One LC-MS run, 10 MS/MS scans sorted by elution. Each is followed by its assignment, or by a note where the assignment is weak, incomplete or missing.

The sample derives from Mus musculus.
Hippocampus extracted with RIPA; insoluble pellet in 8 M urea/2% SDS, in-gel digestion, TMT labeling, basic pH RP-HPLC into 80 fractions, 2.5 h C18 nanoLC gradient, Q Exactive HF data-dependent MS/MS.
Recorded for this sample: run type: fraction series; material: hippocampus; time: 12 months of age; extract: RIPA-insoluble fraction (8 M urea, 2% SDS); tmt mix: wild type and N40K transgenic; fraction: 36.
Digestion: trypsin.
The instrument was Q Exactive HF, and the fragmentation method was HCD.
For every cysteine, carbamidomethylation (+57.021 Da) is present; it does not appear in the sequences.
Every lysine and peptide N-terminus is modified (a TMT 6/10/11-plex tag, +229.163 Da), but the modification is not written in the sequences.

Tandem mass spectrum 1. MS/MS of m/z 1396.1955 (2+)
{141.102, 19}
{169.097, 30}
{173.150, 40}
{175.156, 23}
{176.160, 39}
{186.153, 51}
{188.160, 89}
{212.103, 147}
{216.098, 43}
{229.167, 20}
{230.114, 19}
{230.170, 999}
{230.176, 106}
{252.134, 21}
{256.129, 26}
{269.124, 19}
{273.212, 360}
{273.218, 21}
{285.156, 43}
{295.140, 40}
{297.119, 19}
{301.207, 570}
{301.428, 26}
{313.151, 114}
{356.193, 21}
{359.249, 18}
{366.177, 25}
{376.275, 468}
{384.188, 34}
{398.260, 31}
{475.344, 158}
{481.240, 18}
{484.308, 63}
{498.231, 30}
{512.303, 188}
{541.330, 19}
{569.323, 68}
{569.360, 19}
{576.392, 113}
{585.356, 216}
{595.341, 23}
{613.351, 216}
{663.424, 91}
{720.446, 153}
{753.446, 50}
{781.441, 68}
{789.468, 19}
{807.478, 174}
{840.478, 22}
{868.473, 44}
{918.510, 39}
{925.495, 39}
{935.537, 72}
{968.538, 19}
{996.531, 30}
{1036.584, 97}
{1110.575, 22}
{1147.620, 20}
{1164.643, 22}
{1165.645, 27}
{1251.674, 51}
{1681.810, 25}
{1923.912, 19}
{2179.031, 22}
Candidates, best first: unidentified
Neutral mass: 2790.376 Da

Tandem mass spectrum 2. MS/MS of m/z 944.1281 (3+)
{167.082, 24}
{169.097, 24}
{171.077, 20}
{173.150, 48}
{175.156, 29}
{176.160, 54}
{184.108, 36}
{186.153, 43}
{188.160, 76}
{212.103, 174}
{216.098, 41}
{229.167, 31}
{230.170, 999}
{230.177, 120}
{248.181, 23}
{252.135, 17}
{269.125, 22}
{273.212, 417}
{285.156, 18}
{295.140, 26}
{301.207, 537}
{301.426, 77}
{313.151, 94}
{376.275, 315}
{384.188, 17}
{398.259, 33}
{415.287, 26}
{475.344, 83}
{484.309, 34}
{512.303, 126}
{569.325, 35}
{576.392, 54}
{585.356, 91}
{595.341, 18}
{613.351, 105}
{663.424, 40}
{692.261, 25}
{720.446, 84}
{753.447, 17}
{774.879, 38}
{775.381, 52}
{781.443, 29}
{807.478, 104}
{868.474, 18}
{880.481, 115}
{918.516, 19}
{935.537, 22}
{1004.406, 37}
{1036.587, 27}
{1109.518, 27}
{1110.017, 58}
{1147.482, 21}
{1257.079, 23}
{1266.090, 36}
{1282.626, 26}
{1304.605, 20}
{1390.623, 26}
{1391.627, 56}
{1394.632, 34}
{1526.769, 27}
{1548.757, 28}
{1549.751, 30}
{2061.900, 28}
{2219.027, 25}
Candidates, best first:
1) APNTPASGANGDGSMSQTQSGSTVK plus a sodium ion in place of a proton (+21.982 Da), site not determined	90%
Neutral mass: 2829.362 Da
Fragment matches:
ion	m/z
PA internal	169.097
PN-28 internal	184.108
PN internal	212.103
NT internal	216.098
whole tag	230.170
a1	273.212
PNT-18 internal	295.140
b1	301.207
PNT internal	313.151
y1	376.275
NTPA internal	384.188
b2	398.259
y2	475.344
a3	484.309
b3	512.303
y3	576.392
a4	585.356
b4-18	595.341
b4	613.351
y4	663.424
y5	720.446
a6	753.447
b6	781.443
y6	807.478
b7	868.474
y7-17	918.516
y7	935.537
y8	1036.587
y21^2+	1109.518
y21^2+ 13C	1110.017
y24-17^2+	1257.079
b12	1304.605
y13	1526.769

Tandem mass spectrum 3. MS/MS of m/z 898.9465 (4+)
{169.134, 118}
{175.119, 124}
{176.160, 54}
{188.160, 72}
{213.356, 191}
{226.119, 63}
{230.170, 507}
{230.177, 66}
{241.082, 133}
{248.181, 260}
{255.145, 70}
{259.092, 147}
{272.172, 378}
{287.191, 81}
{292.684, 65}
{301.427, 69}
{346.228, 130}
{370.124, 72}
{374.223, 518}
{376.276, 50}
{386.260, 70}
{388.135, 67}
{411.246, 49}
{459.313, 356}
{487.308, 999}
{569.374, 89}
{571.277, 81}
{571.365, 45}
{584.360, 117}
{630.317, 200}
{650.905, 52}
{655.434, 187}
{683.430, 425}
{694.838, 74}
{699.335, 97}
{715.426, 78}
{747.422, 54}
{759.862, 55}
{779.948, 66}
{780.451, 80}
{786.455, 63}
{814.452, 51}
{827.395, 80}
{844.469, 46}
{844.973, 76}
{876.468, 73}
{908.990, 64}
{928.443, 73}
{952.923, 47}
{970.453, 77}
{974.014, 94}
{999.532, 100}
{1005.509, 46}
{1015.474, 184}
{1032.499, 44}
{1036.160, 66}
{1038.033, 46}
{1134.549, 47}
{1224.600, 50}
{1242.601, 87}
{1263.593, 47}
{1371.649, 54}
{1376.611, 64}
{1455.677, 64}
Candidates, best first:
1) GSIPVPKYEEEEEEEEGGISTQQCRPR isolated at M+1	99%
Neutral mass: 3591.757 Da (M+1 peak)
Fragment matches:
ion	m/z
y1	175.119
whole tag	230.170
EE-18 internal	241.082
y2-17	255.145
EE internal	259.092
y2	272.172
b1	287.191
a2	346.228
EEE-18 internal	370.124
b2	374.223
EEE internal	388.135
y3-17	411.246
a3	459.313
b3	487.308
b7^2+	569.374
y4-17	571.277
b4	584.360
y11^2+	630.317
b8^2+	650.905
a5	655.434
b5	683.430
y12^2+	694.838
y5-17	699.335
b9^2+	715.426
PKYE internal	747.422
b10^2+	779.948
b10^2+ 13C	780.451
y6-17	827.395
b11^2+	844.469
b11^2+ 13C	844.973
PKYEE internal	876.468
b12^2+	908.990
y7-17	928.443
y16^2+	952.923
y22^3+	970.453
PKYEEE internal	1005.509
y8-17	1015.474
y8	1032.499
b14^2+	1038.033
y11-17	1242.601
y12-17	1371.649

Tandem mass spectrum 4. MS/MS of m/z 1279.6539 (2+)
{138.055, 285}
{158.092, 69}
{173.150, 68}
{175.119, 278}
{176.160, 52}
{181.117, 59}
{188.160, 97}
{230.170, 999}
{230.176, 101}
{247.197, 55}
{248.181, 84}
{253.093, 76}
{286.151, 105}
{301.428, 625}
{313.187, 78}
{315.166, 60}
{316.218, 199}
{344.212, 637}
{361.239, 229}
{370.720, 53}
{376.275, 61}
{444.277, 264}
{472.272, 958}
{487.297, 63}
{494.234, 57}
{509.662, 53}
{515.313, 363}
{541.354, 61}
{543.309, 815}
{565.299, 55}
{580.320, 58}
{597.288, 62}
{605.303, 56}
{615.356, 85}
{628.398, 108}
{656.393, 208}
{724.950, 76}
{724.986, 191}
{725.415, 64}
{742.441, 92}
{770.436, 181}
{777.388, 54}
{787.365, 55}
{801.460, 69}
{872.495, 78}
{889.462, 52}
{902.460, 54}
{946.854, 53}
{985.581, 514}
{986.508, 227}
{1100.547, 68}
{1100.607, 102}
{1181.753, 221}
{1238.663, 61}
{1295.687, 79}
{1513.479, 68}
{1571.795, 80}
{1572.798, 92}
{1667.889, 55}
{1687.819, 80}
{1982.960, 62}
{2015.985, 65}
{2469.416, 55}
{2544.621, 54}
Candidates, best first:
1) NQALNTDNYGHDLASVQALQR isolated at M+1	98%
Neutral mass: 2557.293 Da (M+1 peak)
Fragment matches:
ion	m/z
y1-17	158.092
y1	175.119
whole tag	230.170
HD internal	253.093
y2-17	286.151
QAL internal	313.187
SVQ internal	315.166
a1	316.218
b1	344.212
a2	444.277
b2	472.272
y4	487.297
a3	515.313
b3	543.309
y5	615.356
a4	628.398
b4	656.393
a5	742.441
b5	770.436
y14-18^2+	777.388
y7	801.460
y8	872.495
y9	985.581
b7	986.508
b8	1100.547
y10	1100.607
y14	1571.795
y14 13C	1572.798

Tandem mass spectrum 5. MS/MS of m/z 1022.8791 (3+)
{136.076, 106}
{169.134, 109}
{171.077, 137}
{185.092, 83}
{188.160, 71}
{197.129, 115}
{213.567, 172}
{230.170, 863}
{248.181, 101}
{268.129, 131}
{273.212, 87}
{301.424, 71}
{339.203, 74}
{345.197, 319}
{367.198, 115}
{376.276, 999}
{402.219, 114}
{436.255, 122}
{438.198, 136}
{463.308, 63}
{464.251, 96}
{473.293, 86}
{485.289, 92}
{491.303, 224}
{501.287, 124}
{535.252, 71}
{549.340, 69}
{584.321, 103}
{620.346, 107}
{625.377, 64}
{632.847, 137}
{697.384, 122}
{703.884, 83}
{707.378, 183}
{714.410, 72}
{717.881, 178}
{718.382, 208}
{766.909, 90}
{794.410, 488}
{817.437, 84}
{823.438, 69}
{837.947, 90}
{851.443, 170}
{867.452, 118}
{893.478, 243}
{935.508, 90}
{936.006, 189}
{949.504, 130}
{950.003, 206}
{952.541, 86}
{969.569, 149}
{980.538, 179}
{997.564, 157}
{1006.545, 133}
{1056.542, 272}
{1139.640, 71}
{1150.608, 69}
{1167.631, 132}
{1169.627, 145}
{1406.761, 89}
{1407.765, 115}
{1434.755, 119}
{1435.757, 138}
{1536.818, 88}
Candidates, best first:
1) DGVGRP(ox)GLP(ox)GPP(ox)GPP(ox)GPVIYVSSEDK	70%
2) something else	30%
Neutral mass: 3065.615 Da
Fragment matches:
ion	m/z
imm Y	136.076
PV-28 internal	169.134
P(ox)G internal	171.077
PV internal	197.129
whole tag	230.170
P(ox)GP internal	268.129
b1	345.197
P(ox)GPV internal	367.198
y1	376.276
b2	402.219
P(ox)GPP(ox)G internal	438.198
PP(ox)GPV internal	464.251
a3	473.293
y2	491.303
b3	501.287
P(ox)GPP(ox)GP internal	535.252
b10^2+	584.321
y3	620.346
b11^2+	632.847
b5-17	697.384
y4	707.378
b5	714.410
b13^2+	717.881
b13^2+ 13C	718.382
y5	794.410
b16^2+	851.443
b7-17	867.452
y6	893.478
b18^2+	949.504
b18^2+ 13C	950.003
a8	969.569
b8-17	980.538
b8	997.564
y7	1056.542
a10	1139.640
b10-17	1150.608
b10	1167.631
y8	1169.627
a13	1406.761
a13 13C	1407.765
b13	1434.755
b13 13C	1435.757

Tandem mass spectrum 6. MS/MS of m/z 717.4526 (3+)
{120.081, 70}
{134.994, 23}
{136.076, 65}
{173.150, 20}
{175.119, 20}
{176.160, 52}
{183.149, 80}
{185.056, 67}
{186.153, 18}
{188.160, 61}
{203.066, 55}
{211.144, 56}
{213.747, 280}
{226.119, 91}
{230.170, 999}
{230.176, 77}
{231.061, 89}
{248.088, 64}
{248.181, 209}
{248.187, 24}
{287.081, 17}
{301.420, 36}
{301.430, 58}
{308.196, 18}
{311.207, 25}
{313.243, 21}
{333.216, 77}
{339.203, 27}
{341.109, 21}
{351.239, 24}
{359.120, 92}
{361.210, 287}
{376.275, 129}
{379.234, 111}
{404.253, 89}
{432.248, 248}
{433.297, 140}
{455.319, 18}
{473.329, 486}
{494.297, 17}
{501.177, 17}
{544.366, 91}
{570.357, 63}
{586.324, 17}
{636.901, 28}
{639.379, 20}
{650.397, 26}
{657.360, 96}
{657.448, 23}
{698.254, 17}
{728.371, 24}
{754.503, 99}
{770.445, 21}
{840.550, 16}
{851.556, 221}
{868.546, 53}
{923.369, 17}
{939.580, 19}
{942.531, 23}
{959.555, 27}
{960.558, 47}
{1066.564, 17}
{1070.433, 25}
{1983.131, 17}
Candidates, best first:
1) MAPGALTAKPPLAPK	99%
Neutral mass: 2149.336 Da
Fragment matches:
ion	m/z
APG internal	226.119
whole tag	230.170
PPL internal	308.196
a1	333.216
PGAL internal	339.203
b1	361.210
y1	376.275
PPLA internal	379.234
a2	404.253
b2	432.248
y2-18	455.319
y2	473.329
y3	544.366
b4	586.324
b9^2+	650.397
b5	657.360
y4	657.448
y5	754.503
b6	770.445
y6	851.556
b8	942.531

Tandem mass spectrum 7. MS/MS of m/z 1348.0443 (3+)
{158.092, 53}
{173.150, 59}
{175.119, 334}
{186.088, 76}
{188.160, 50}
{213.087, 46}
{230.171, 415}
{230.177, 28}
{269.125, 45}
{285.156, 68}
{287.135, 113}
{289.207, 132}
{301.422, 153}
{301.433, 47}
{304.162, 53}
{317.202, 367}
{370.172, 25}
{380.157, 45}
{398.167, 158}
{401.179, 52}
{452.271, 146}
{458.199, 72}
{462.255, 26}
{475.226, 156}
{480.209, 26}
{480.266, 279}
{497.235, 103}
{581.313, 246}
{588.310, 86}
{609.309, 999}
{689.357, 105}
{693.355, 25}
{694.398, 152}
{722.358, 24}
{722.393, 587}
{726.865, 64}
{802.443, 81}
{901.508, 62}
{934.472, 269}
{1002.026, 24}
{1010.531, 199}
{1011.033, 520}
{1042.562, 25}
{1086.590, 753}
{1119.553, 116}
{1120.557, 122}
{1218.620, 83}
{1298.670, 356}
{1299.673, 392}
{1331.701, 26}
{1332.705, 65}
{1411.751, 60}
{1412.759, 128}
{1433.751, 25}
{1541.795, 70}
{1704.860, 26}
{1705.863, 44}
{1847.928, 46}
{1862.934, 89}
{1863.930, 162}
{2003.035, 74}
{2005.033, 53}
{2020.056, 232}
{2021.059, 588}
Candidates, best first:
1) ARQFM(ox)MTLTGRMIVAEGLLHDSQDLHVLDTLER	25%
2) something else	75%
Neutral mass: 4041.111 Da
Fragment matches:
ion	m/z
y1-17	158.092
y1	175.119
whole tag	230.171
y2-17	287.135
y2	304.162
b6	1010.531
y32-17^2+	1862.934

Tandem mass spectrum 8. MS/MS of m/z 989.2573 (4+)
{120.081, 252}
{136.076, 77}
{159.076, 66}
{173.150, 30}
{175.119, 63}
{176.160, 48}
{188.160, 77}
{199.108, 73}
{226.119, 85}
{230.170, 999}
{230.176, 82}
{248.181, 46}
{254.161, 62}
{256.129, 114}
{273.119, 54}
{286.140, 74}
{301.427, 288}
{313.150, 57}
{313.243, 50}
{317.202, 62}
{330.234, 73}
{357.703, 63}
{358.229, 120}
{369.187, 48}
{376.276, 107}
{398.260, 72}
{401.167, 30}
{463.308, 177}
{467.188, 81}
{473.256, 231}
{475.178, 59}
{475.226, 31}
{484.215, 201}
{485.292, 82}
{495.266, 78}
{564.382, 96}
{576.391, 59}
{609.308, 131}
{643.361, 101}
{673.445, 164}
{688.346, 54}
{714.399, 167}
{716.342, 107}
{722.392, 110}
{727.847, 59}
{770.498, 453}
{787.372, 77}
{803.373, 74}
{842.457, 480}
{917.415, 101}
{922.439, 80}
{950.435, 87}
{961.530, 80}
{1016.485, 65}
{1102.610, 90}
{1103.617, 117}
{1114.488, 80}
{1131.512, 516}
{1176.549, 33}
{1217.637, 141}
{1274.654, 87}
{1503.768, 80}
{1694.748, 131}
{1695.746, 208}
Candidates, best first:
1) QDNESNVDPRDDVFGYPQQFEDKPPLSK isolated at M+2	85%
2) something else	15%
Neutral mass: 3953.000 Da (M+2 peak)
Fragment matches:
ion	m/z
imm F	120.081
imm Y	136.076
whole tag	230.170
a1	330.234
b1	358.229
DPR internal	369.187
y1	376.276
y2	463.308
b2	473.256
DPRD internal	484.215
y6^2+	564.382
y3	576.391
y4	673.445
a4	688.346
b4	716.342
y5	770.498
b5	803.373
b6	917.415
b15-18^2+	950.435
b7	1016.485
b8-17	1114.488
b8	1131.512

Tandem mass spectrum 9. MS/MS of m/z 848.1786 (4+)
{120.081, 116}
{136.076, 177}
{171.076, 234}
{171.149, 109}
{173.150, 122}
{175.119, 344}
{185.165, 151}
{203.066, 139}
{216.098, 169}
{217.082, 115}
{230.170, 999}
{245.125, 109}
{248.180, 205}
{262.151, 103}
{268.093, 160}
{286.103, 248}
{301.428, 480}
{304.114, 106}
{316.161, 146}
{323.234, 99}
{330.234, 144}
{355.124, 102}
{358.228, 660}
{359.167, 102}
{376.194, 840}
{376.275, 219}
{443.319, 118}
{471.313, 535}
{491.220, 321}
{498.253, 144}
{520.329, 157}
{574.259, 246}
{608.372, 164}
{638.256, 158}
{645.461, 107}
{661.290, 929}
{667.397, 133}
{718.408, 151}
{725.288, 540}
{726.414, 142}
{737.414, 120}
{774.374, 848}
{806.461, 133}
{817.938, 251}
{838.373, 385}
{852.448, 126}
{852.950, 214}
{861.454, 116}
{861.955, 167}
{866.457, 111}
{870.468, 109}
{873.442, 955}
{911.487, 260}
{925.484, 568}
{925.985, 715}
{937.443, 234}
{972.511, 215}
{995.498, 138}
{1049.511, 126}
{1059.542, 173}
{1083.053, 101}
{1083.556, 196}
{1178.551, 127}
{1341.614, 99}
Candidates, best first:
1) QIHEEEIRELQSQISDTSVVLSM(ox)DNSR isolated at M+1	99%
Neutral mass: 3388.685 Da (M+1 peak)
Fragment matches:
ion	m/z
y1	175.119
whole tag	230.170
y2-17	245.125
y2	262.151
SDT-18 internal	286.103
SDT internal	304.114
a1	330.234
b1	358.228
y3-17	359.167
y3	376.194
a2	443.319
b2	471.313
y4	491.220
b6^2+	498.253
y5-64	574.259
b3	608.372
y5	638.256
y6-64	661.290
y6	725.288
b4	737.414
y7-64	774.374
b11^2+	817.938
y7	838.373
b12-18^2+	852.448
b12-18^2+ 13C	852.950
b12^2+	861.454
b12^2+ 13C	861.955
b5	866.457
y8-64	873.442
b13^2+	925.484
b13^2+ 13C	925.985
y8	937.443
y9-64	972.511
b6	995.498
y10-64	1059.542
b16^2+	1083.053
b16^2+ 13C	1083.556

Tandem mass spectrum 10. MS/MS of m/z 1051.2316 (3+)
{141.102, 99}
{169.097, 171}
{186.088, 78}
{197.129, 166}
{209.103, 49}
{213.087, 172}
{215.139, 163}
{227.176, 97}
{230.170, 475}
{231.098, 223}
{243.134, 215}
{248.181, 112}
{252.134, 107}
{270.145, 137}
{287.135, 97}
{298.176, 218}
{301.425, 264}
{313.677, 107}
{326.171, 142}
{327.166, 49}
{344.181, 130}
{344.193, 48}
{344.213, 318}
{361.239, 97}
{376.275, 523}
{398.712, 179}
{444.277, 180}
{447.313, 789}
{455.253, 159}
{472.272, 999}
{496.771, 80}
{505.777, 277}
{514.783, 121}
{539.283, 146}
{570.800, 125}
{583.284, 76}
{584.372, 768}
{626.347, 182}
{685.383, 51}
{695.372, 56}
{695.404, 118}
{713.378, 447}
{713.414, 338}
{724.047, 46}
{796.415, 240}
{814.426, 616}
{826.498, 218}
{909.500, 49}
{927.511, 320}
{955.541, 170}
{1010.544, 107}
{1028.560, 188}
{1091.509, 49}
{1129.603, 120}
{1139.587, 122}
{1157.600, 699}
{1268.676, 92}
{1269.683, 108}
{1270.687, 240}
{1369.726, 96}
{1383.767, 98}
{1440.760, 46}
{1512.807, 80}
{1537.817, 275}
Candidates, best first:
1) NQPGSTLTEILETPATGQQELEHAK isolated at M+1	99%
Neutral mass: 3150.673 Da (M+1 peak)
Fragment matches:
ion	m/z
PA-28 internal	141.102
PA internal	169.097
GQ internal	186.088
TL-18 internal	197.129
HA internal	209.103
TE-18 internal	213.087
TL internal	215.139
IL internal	227.176
whole tag	230.170
TE internal	231.098
EI internal	243.134
TPA-18 internal	252.134
TPA internal	270.145
TGQ internal	287.135
LTE-18 internal	326.171
PATG internal	327.166
LTE internal	344.181
b1	344.213
y1	376.275
a2	444.277
y2	447.313
b2	472.272
PATGQQ internal	583.284
y3	584.372
b4	626.347
a5	685.383
b5-18	695.372
y4-18	695.404
b5	713.378
y4	713.414
b6-18	796.415
b6	814.426
y5	826.498
b7-18	909.500
b7	927.511
y6	955.541
b8-18	1010.544
b8	1028.560
a9	1129.603
b9-18	1139.587
b9	1157.600
y9	1268.676
y9 13C	1269.683
b10	1270.687
y10	1369.726
b11	1383.767
y11	1440.760
b12	1512.807
y12	1537.817